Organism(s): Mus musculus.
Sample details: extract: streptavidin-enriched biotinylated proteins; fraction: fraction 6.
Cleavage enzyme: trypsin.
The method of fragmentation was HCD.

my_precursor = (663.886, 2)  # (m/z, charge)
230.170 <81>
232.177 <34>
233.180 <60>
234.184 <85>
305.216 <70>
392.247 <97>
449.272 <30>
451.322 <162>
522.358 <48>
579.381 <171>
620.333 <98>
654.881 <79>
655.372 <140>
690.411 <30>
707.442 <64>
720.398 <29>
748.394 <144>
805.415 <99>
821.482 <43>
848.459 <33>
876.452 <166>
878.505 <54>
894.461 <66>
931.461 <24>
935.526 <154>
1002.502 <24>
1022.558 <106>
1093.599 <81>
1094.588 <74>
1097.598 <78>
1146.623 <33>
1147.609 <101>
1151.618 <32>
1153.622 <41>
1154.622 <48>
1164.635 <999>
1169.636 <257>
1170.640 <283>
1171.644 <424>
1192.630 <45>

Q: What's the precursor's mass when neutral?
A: 1325.757 Da, where the mass equals 2 times (m/z − 1.00728).

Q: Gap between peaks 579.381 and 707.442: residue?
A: Gap of 128.061 observed, consistent with residue mass 128.059 for glutamine (Q).

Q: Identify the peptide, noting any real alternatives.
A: [TMTpro]-SGGNQGAK[TMTpro] (confidence 99%)

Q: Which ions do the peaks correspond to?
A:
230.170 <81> unknown
232.177 <34> unknown
233.180 <60> unknown
234.184 <85> unknown
305.216 <70> cleaved tag
392.247 <97> b1
449.272 <30> b2
451.322 <162> y1
522.358 <48> y2
579.381 <171> y3
620.333 <98> b4
654.881 <79> prec-18^2
655.372 <140> prec-17^2
690.411 <30> y4-17
707.442 <64> y4
720.398 <29> a5
748.394 <144> b5
805.415 <99> b6
821.482 <43> y5
848.459 <33> a7
876.452 <166> b7
878.505 <54> y6
894.461 <66> unknown
931.461 <24> unknown
935.526 <154> y7
1002.502 <24> unknown
1022.558 <106> unknown
1093.599 <81> unknown
1094.588 <74> unknown
1097.598 <78> unknown
1146.623 <33> unknown
1147.609 <101> unknown
1151.618 <32> unknown
1153.622 <41> unknown
1154.622 <48> unknown
1164.635 <999> unknown
1169.636 <257> unknown
1170.640 <283> unknown
1171.644 <424> unknown
1192.630 <45> unknown

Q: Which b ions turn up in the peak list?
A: b1, b2, b4, b5, b6 and b7.

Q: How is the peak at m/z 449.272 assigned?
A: Ion: b2. m/z: 449.272. Corresponds to the first 2 residues (SG), charge 1+.

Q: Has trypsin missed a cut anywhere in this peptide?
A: No missed sites.

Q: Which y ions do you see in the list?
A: y1, y2, y3, y4, y5, y6 and y7.